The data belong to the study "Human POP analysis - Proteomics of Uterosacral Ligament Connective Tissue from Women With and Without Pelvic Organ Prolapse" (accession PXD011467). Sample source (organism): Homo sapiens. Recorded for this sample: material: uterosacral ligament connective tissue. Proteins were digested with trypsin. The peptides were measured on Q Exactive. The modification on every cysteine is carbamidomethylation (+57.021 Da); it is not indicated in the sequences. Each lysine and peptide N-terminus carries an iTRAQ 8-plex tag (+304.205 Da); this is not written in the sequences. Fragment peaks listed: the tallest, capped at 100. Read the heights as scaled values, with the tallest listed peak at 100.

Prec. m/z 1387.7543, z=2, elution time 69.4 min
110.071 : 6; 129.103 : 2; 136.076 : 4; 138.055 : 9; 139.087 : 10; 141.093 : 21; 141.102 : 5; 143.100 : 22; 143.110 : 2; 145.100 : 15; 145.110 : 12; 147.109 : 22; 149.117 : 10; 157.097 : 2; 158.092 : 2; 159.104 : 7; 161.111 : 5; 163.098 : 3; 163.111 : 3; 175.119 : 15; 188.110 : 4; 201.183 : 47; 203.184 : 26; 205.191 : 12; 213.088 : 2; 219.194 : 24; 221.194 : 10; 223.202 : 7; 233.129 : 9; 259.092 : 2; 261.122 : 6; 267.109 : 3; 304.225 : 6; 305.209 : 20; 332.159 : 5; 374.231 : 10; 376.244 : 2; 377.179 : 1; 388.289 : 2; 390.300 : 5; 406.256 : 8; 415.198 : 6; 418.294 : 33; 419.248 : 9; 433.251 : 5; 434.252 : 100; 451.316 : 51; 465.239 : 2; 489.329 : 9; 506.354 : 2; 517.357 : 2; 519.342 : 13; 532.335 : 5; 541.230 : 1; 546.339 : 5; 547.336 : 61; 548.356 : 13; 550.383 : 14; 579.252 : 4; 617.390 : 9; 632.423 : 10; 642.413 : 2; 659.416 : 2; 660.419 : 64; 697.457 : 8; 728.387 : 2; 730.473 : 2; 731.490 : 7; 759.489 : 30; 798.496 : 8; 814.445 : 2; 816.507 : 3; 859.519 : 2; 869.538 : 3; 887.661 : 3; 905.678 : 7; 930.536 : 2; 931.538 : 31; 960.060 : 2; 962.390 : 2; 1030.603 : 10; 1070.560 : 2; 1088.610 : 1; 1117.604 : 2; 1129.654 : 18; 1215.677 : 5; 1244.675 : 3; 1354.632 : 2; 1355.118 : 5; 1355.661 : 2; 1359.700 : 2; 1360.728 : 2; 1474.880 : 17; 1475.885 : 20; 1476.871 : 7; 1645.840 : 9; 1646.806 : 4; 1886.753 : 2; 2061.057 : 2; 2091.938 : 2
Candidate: EILVGDVGQTVDDPYATFVK
How sure: almost certain
Chemical formula: C112[13C]14H200N28[15N]2O39
Mass error: -2.1 ppm
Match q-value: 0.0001
From protein: Cofilin-1 (CFL1, P23528)
Protein positions: 54-73
Precursor neutral mass: 2773.494 Da
Residues whose order the peaks leave open: G8-Q9, T10-V11, P14-Y15
Labelled peaks:
451.316  y1
550.383  y2
697.457  y3
798.496  y4
869.538  y5
1129.654  y7
1244.675  y8
1359.700  y9
434.252  b1
547.336  b2
660.419  b3
759.489  b4
816.507  b5
931.538  b6
1030.603  b7
1215.677  b9
1645.840  b13
642.413  b3-H2O
406.256  a1
519.342  a2
632.423  a3
731.490  a4
129.103  internal VG-CO
157.097  internal VG
213.088  internal DP
233.129  internal PY-CO
261.122  internal PY
332.159  internal PYA
136.076  imm(Y)
305.209  cleaved tag